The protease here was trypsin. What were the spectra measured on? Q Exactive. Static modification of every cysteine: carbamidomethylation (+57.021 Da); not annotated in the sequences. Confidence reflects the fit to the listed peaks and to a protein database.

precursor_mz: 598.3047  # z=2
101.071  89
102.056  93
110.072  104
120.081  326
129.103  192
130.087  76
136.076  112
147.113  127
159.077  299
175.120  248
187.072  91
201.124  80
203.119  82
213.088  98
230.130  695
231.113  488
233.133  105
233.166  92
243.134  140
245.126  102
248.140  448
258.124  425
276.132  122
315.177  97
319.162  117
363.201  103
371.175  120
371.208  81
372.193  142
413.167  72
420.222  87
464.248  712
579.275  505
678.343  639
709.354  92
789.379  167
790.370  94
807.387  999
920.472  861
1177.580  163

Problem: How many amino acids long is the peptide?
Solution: 10 amino acid residues.

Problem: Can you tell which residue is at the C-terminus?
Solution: Arginine, symbol R.

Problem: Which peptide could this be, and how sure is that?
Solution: QFIEVDTTSR, 99%

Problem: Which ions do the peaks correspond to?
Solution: y1 175.120, y3 363.201, y4 464.248, y5 579.275, y6 678.343, y7 807.387, y8 920.472, b2 276.132, y2-NH3 245.126, y7-H2O 789.379, b2-H2O 258.124, b3-H2O 371.208, b3-NH3 372.193, a1 101.071, a2 248.140, int IE 243.134, Imm-E 102.056, Imm-F 120.081

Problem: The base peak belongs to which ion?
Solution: It is y7 at m/z 807.387: the last 7 residues (EVDTTSR), charge 1+.

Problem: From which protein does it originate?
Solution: Protein HflC (hflC, A0AAE6M656, Treponema phagedenis), residues 99 to 108 (other genes whose proteins hold it: 1).